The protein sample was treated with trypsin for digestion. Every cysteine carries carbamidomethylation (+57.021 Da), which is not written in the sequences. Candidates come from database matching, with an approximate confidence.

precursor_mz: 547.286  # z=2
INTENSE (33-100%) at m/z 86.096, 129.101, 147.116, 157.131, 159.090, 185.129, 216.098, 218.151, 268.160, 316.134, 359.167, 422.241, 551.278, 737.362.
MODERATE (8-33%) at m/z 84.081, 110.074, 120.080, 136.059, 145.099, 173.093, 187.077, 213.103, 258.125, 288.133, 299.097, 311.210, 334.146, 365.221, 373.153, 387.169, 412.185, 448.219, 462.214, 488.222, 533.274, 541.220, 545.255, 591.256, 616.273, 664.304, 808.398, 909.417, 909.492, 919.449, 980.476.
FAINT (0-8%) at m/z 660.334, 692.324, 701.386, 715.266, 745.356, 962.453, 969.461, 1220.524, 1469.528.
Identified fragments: 84.081: imm K-NH3, 86.096: imm L/I, 120.080: imm F, 129.101: y1-H2O, 145.099: internal AT-CO, 147.116: y1, 157.131: a2, 159.090: imm W, 173.093: internal AT, 185.129: b2, 218.151: y2, 258.125: internal AW, 268.160: b3-H2O, 288.133: internal WE-CO, 316.134: internal WE, 334.146: internal EGF, 359.167: internal TAW, 365.221: y3, 373.153: internal WEG, 387.169: internal AWE, 422.241: y4, 488.222: internal TAWE, 533.274: y5-H2O, 551.278: y5, 737.362: y6, 808.398: y7, 962.453: y9-H2O, 980.476: y9
Proposed peptide: LATAWEGFAK
Estimated probability: 99%
Also possible: none in contention
Modified residues: none
Elemental formula: C52H76N12O14
Calculated mass: 1092.5604 Da
Share of listed intensity explained: 73%
Bond coverage: 9 of 9
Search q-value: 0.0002